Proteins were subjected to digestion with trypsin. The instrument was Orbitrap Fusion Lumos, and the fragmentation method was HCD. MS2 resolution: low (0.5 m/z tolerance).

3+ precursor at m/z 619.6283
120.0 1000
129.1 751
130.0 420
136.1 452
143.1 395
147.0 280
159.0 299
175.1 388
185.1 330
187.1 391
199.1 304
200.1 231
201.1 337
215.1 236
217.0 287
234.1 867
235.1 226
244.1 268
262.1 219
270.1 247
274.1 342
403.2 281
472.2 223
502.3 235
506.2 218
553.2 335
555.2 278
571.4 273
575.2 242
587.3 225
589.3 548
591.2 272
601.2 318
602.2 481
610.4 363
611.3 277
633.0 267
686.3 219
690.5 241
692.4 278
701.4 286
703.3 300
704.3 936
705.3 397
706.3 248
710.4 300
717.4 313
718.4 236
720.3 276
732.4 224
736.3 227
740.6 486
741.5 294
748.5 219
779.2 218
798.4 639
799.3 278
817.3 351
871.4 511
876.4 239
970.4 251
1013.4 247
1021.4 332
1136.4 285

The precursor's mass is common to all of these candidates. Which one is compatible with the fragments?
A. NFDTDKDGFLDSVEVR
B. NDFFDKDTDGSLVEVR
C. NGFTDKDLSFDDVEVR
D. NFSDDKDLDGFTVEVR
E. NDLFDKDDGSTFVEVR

A
The number of matched b and y ions is 14 for A, 5 for B, 5 for C, 6 for D and 4 for E.

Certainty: very strong
Assignments: 120.0 immonium F | 175.1 y1 | 234.1 a2 | 244.1 b2-18 | 262.1 b2 | 274.1 y2 | 403.2 y3 | 502.3 y4 | 589.3 y5 | 633.0 y11^2+ | 686.3 y6-18 | 690.5 y12^2+ | 703.3 b6-18 | 704.3 y6 | 705.3 y6 iso1 | 740.6 y13^2+ | 798.4 y14^2+ | 817.3 y7 | 1021.4 y9 | 1136.4 y10